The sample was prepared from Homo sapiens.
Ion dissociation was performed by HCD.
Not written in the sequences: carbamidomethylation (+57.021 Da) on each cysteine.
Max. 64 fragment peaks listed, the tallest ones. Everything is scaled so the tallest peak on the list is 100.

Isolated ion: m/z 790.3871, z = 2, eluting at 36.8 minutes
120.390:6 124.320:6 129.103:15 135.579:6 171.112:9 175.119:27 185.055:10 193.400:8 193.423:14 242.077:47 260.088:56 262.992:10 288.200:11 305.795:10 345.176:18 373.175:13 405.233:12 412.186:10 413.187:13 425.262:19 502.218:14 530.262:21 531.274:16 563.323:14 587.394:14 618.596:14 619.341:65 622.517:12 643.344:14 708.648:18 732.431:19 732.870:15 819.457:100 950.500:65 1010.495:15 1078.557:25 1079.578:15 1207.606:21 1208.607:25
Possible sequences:
1. DSGLEQMSIGHHIR [99%]
Elemental formula: C65H106N22O22S
Precursor error: +1.5 ppm
Matched intensity: 70%
From protein: Myeloid leukemia factor 2 (MLF2, Q15773)
Residues: 145-158
Species: Homo sapiens
Measured neutral mass: 1578.760 Da
Order not fixed by the main ion series: S2-G3, G10-H11
Identified fragments:
120.390 6 unassigned
124.320 6 unassigned
129.103 15 unassigned
135.579 6 unassigned
171.112 9 GL internal
175.119 27 y1
185.055 10 b2-H2O
193.400 8 unassigned
193.423 14 unassigned
242.077 47 b3-H2O
260.088 56 b3
262.992 10 unassigned
288.200 11 y2
305.795 10 unassigned
345.176 18 a4
373.175 13 b4
405.233 12 unassigned
412.186 10 unassigned
413.187 13 unassigned
425.262 19 y3
502.218 14 b5
530.262 21 unassigned
531.274 16 y9-NH3 2+
563.323 14 unassigned
587.394 14 unassigned
618.596 14 unassigned
619.341 65 y5
622.517 12 unassigned
643.344 14 unassigned
708.648 18 unassigned
732.431 19 y6
732.870 15 y13 2+
819.457 100 y7
950.500 65 y8
1010.495 15 unassigned
1078.557 25 y9
1079.578 15 unassigned
1207.606 21 y10
1208.607 25 y10 13C